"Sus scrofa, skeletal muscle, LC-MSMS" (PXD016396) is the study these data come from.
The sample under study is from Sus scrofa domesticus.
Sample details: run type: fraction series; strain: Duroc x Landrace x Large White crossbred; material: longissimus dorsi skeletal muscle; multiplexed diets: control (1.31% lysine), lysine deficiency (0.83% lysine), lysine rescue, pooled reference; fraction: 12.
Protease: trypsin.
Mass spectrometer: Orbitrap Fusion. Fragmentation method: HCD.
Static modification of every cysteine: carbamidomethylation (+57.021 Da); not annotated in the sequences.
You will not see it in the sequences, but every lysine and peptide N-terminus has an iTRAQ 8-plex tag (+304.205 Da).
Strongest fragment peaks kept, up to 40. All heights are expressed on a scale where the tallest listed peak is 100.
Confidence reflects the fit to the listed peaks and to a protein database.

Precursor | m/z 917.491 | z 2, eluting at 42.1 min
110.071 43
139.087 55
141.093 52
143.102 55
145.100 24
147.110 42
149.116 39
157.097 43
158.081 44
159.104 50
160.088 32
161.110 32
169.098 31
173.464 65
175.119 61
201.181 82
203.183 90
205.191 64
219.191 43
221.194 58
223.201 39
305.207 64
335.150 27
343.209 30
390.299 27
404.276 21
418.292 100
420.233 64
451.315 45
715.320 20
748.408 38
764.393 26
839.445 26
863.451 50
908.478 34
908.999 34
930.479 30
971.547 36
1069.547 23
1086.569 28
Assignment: LSQDDLEMVRPAR
Reliability: high
Calculated monoisotopic mass: 1832.9721 Da
Matched intensity: 24%
Order not fixed by the main ion series: S2-D4, L6-R10, P11-A12
Peak labels:
  175.119 y1
  343.209 y3
  971.547 y8
  1086.569 y9
  418.292 b1
  748.408 b4
  863.451 b5
  1069.547 y9-NH3
  390.299 a1
  908.478 prec-H2O++